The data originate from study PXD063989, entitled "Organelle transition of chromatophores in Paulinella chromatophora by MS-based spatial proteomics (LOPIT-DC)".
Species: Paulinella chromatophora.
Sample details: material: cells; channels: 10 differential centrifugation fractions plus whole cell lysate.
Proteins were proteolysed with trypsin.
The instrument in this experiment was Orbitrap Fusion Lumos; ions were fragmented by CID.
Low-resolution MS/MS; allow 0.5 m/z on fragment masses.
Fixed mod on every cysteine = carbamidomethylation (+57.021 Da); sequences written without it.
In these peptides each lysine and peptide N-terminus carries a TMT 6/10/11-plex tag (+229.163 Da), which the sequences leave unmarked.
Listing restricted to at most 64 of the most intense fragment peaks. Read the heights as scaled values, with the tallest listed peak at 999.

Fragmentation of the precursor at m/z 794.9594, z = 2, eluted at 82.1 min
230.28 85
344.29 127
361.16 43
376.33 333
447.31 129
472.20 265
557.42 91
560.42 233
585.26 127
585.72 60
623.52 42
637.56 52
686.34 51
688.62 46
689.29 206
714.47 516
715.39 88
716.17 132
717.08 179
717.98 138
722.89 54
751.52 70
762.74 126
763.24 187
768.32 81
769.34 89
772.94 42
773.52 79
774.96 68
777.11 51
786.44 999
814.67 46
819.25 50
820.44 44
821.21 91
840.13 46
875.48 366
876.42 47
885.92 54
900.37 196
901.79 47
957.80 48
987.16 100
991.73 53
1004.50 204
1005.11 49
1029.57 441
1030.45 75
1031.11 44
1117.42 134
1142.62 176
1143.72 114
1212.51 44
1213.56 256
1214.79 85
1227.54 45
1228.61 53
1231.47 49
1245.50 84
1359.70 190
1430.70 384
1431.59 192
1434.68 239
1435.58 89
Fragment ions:
| m/z | ion |
|---|---|
| 376.33 | y1 |
| 447.31 | y2 |
| 560.42 | y3 |
| 689.29 | y4 |
| 875.48 | y5 |
| 1004.50 | y6 |
| 1117.42 | y7 |
| 1245.50 | y8 |
| 623.52 | y8(2+) |
| 344.29 | b1 |
| 472.20 | b2 |
| 585.26 | b3 |
| 714.47 | b4 |
| 900.37 | b5 |
| 1029.57 | b6 |
| 1142.62 | b7 |
| 1213.56 | b8 |
| 1227.54 | y8-H2O |
| 1228.61 | y8-NH3 |
| 557.42 | a3 |
| 686.34 | a4 |
| 715.39 | b4 M+1 |
| 876.42 | y5 M+1 |
| 1030.45 | b6 M+1 |
| 1143.72 | b7 M+1 |
Candidates:
  NQLEWELAK (99%)
Chemical formula: C67[13C]8H119N15[15N]2O20
Calculated monoisotopic mass: 1587.9026 Da
Mass error: +1.0 ppm
Cleavages seen: 8 of 8
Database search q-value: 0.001
Source protein: Putative glucokinase (glk, B1X5R4)
Order taken from the database: none